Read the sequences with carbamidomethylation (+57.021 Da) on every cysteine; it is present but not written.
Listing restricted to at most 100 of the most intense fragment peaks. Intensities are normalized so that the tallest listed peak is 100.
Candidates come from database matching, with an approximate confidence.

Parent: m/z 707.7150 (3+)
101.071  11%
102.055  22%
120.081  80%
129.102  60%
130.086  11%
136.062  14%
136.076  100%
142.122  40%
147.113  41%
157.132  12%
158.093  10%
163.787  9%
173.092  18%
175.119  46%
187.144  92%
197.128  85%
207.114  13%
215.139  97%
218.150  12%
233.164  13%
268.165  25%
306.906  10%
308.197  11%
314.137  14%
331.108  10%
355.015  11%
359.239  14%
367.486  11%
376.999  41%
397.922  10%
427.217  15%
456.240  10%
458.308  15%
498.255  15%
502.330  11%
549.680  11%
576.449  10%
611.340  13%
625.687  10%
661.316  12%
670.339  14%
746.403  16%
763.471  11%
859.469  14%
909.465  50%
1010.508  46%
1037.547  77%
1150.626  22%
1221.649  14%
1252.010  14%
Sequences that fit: {"ITASTPSELAIQENAHVLAR": "90%"}
Formula: C91H153N27O31; Matched intensity: 45%; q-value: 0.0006; From protein: Fructose-bisphosphate aldolase (TRIADDRAFT_38271, B3S803); Precursor neutral mass: 2120.123 Da
Peak identities: 175.119 [y1 +R]; 359.239 [y3 +LA]; 458.308 [y4 +V]; 1037.547 [y9]; 1150.626 [y10 +I]; 611.340 [y11²⁺ +A]; 215.139 [b2 +IT]; 158.093 [y1-NH3]; 197.128 [b2-H2O]; 268.165 [b3-H2O]; 456.240 [b5-H2O]; 187.144 [a2]; 173.092 [internal TA]; 314.137 [internal PSE]; 427.217 [internal PSEL]; 498.255 [internal PSELA]; 101.071 [Imm-Q]; 102.055 [Imm-E]

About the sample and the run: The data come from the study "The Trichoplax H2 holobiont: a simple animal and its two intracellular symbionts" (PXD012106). Sample: Trichoplax sp. H2. Sample conditions: material: whole animals. Enzyme: trypsin. The mass spectrometer used was Q Exactive, with HCD as the fragmentation method.